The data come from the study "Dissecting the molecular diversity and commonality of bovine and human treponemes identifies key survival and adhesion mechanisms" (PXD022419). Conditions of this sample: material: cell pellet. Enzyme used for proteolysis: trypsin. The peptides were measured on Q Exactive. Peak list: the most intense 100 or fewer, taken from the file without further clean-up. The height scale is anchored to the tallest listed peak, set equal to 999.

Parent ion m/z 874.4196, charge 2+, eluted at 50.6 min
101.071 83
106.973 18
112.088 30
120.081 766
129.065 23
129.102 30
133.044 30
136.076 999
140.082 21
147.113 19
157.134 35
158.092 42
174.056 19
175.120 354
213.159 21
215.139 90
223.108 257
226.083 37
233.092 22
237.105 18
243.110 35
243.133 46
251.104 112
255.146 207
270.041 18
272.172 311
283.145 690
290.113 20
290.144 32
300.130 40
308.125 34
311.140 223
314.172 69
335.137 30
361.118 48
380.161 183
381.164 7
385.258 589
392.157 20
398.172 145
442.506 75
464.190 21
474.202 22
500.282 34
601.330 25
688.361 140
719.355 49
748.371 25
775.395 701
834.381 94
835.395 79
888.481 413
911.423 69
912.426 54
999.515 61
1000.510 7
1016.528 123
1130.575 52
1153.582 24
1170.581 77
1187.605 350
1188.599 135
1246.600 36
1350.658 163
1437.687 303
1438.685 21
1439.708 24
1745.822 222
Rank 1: FYSYGNQLSSTDLPR
Conf.: 99%
Intensity explained: 85%; Bonds covered: 13 of 14; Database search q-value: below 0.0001; Protein match: Restriction endonuclease (FUT82_04675, A0AAE6ISE3); Protein positions: 127-141; Residues whose order the peaks leave open: F1-Y2
Peak labels:
101.071 immonium Q
112.088 immonium R-NH3
120.081 immonium F
136.076 immonium Y
158.092 y1-NH3
175.120 y1
223.108 int. YS-CO
233.092 int. YS-H2O
243.110 int. NQ
251.104 int. YS
255.146 y2-NH3
272.172 y2
283.145 a2
290.113 int. SYG-H2O
300.130 int. GNQ
308.125 int. SYG
311.140 b2
335.137 int. YGN
380.161 b3-H2O
381.164 b3-H2O isotope
385.258 y3
398.172 b3
500.282 y4
601.330 y5
688.361 y6
719.355 y13++
775.395 y7
888.481 y8
999.515 y9-NH3
1000.510 y9-NH3 isotope
1016.528 y9
1130.575 y10
1170.581 y11-NH3
1187.605 y11
1188.599 y11 isotope
1350.658 y12
1437.687 y13
1438.685 y13 isotope